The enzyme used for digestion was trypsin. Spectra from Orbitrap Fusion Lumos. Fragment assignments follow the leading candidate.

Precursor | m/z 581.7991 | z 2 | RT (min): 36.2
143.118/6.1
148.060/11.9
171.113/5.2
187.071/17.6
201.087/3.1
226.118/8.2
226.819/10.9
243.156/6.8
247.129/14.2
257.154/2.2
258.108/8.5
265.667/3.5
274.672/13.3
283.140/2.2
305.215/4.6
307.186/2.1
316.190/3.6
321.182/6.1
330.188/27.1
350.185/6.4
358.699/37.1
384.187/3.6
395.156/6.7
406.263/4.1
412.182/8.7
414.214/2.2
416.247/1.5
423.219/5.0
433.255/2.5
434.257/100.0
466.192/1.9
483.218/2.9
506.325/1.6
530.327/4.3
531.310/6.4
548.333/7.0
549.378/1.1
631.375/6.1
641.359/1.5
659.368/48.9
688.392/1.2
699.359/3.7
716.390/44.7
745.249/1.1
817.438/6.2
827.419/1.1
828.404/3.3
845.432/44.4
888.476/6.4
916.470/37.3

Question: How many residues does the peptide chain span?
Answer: A total of 8 residues.

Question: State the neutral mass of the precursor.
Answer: From (m/z − 1.00728) × 2 we get 1161.584 Da.

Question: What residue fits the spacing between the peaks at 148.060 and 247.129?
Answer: Between the peaks lies a gap of 99.069, matching valine (V), for which the residue mass is 99.068.

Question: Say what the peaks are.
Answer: 143.118 is internal AV-CO | 148.060 is y1 | 171.113 is internal AV | 187.071 is internal GE | 201.087 is internal EA | 226.118 is internal PQ | 247.129 is y2 | 258.108 is internal GEA | 283.140 is internal PQG | 305.215 is whole tag | 406.263 is a1 | 412.182 is internal PQGE | 434.257 is b1 | 483.218 is internal PQGEA | 531.310 is b2 | 631.375 is a3 | 641.359 is b3-H2O | 659.368 is b3 | 688.392 is a4 | 699.359 is b4-NH3 | 716.390 is b4 | 817.438 is a5 | 827.419 is b5-H2O | 828.404 is b5-NH3 | 845.432 is b5 | 888.476 is a6 | 916.470 is b6

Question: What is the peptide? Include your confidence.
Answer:
1. [TMTpro]-EPQGEAVE: very strong